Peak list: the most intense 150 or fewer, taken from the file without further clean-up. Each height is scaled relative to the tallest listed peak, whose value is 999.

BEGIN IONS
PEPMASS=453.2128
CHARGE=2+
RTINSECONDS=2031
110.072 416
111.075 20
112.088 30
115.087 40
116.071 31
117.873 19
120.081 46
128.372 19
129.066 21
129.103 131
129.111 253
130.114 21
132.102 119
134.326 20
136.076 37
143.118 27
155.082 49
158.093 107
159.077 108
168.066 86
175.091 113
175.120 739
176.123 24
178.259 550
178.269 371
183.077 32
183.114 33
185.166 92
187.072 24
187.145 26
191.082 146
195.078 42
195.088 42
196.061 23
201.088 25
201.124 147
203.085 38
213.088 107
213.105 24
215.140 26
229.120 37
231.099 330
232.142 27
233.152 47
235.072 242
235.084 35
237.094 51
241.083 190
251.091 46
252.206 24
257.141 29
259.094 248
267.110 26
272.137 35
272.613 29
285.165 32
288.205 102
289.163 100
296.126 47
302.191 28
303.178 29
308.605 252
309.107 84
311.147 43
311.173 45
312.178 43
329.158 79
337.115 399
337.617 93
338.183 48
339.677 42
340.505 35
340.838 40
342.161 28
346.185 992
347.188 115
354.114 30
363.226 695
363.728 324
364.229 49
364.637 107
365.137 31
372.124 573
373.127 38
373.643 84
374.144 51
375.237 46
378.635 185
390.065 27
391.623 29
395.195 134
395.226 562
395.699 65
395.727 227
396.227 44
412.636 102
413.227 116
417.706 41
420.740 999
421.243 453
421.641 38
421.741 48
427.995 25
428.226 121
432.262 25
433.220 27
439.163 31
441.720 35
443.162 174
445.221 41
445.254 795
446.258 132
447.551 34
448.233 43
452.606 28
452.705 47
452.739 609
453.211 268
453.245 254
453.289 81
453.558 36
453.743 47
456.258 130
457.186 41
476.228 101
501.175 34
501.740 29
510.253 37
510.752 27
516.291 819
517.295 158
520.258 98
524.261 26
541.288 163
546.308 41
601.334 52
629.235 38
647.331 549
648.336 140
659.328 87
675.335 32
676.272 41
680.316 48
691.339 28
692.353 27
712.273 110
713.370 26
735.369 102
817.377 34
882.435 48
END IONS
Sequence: EEMAVGNR - 99%
Molecular formula: C35H60N12O14S
Precursor mass error: +4.2 ppm
Intensity explained: 35%
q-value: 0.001
Source protein: Transport secretion system IV, VirB4 protein (virB4a, Q2K2D4)
Location: 718-725
Species: Rhizobium etli
Ion assignments:
m/z 112.088: imm. R-NH3
m/z 158.093: y1-NH3
m/z 175.120: y1
m/z 176.123: y1+i
m/z 231.099: a2
m/z 241.083: b2-H2O
m/z 259.094: b2
m/z 272.137: y2-NH3
m/z 289.163: y2
m/z 329.158: y3-NH3
m/z 346.185: y3
m/z 347.188: y3+i
m/z 372.124: b3-H2O
m/z 373.127: b3-H2O+i
m/z 428.226: y4-NH3
m/z 443.162: b4-H2O
m/z 445.254: y4
m/z 446.258: y4+i
m/z 453.211: precursor^2
m/z 516.291: y5
m/z 517.295: y5+i
m/z 647.331: y6
m/z 648.336: y6+i

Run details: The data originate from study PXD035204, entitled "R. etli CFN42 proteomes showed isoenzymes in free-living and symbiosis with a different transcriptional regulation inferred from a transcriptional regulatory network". In terms of species, the sample is from Rhizobium etli CFN 42. Proteins were cut into peptides with trypsin. The spectra come from LTQ, and fragmentation was by HCD.